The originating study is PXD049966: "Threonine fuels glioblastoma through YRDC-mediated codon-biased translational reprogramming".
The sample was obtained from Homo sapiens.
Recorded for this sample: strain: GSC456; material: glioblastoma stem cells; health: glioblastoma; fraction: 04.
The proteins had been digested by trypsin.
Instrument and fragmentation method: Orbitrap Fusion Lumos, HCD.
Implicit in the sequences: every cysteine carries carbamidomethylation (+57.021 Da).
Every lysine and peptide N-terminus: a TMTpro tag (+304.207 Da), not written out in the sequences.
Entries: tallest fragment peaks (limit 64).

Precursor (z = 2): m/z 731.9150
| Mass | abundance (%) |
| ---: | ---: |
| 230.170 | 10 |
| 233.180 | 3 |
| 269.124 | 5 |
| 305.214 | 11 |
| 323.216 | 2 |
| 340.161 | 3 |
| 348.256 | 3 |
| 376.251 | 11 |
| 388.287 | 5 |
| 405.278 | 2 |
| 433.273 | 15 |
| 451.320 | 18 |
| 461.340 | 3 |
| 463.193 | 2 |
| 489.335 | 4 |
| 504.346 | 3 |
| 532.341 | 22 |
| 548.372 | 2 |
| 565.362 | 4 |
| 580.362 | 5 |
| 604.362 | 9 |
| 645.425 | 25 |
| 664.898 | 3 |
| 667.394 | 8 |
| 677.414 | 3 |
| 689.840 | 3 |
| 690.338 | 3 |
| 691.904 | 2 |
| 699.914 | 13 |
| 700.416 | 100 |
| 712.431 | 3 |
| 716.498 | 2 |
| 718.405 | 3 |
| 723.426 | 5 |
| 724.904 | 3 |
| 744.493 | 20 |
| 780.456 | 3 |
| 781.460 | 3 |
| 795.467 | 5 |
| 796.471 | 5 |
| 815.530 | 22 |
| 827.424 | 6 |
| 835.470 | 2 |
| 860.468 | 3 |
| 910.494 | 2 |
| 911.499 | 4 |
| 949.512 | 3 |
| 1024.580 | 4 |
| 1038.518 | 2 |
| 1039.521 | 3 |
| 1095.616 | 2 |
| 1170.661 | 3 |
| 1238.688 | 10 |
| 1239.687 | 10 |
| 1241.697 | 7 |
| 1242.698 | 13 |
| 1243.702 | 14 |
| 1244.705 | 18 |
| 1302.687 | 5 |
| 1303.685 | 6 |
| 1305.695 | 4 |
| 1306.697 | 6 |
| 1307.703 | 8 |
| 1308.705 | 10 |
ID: AIDM[Oxidation]FNK
How sure: 0.90
Other contenders: none found
Chemical formula: C53[13C]14H109N11[15N]4O18S
Error: +0.5 ppm
Matched intensity: 16%
Backbone bonds with an ion: 6 of 6
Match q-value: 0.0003
Species: Homo sapiens
Observed mass: 1461.815 Da
Stretches of unproven order: none
Fragment annotation: 305.21 intact tag; 348.26 a1; 376.25 b1; 451.32 y1; 461.34 a2; 489.34 b2; 565.36 y2; 604.36 b3; 699.91 p-CH4SO 2+; 712.43 y3; 795.47 y4-CH4SO; 910.49 y5-CH4SO